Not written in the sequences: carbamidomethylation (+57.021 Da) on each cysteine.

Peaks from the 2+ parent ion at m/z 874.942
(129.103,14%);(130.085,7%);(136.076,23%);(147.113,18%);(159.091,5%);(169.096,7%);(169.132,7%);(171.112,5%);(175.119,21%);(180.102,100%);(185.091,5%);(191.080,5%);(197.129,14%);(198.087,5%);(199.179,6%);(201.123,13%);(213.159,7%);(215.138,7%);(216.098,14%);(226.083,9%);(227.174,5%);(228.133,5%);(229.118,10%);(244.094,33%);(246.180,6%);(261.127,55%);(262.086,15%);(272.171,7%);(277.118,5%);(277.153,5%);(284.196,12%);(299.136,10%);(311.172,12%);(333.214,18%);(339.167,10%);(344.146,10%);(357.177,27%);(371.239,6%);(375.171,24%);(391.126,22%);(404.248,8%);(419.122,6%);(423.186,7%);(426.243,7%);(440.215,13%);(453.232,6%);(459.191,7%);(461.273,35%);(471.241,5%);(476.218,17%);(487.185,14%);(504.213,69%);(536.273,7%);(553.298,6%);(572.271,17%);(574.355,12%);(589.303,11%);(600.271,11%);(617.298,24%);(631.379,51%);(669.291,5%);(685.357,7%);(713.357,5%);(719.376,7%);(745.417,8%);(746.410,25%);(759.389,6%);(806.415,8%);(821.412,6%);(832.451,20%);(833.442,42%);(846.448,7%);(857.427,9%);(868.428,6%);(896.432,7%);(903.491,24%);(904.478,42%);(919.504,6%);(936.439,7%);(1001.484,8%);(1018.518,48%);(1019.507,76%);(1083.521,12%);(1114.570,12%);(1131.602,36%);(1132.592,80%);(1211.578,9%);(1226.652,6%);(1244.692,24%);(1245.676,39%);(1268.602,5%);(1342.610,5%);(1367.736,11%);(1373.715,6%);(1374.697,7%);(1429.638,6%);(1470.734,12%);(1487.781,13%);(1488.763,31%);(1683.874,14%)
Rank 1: LM(ox)NELLDASN(deam)GLGASVK
Probability correct: 98%
Competing matches: -
Theoretical neutral mass: 1747.8662 Da | Matched intensity: 61% | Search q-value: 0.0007 | Protein: Small ribosomal subunit protein uS7 (rpsG, A0ABY3Z3I8) | Position in protein: 120-136 | Taxon: Streptomyces rimosus | Neutral mass: 1747.869 Da
Labelled peaks:
147.113,y(1)
246.180,y(2)
333.214,y(3)
404.248,y(4)
461.273,y(5)
574.355,y(6)
631.379,y(7)
746.410,y(8)
833.442,y(9)
904.478,y(10)
1019.507,y(11)
1132.592,y(12)
1245.676,y(13)
1374.697,y(14)
1488.763,y(15)
261.127,b(2)
375.171,b(3)
504.213,b(4)
617.298,b(5)
129.103,y(1)-18
130.085,y(1)-17
1001.484,y(11)-18
1114.570,y(12)-18
1470.734,y(15)-18
197.129,b(2)-64
311.172,b(3)-64
440.215,b(4)-64
487.185,b(4)-17
553.298,b(5)-64
600.271,b(5)-17
713.357,b(6)-17
476.218,a(4)
589.303,a(5)
171.112,GL internal
198.087,GAS-18 internal
199.179,LL-28 internal
201.123,LD-28 internal
216.098,GAS internal
226.083,NE-18 internal
227.174,LL internal
228.133,GLG internal
229.118,LD internal
244.094,NE internal
262.086,M(ox)N internal
339.167,NEL-18 internal
357.177,NEL internal
391.126,M(ox)NE internal

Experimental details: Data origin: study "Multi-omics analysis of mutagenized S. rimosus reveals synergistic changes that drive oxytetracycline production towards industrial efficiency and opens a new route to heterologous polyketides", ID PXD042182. This one is from Streptomyces rimosus subsp. rimosus. Recorded for this sample: material: cells. Cleaved with trypsin. The data come from Q Exactive HF. The software merged each recognised isotope cluster into one peak at charge 1.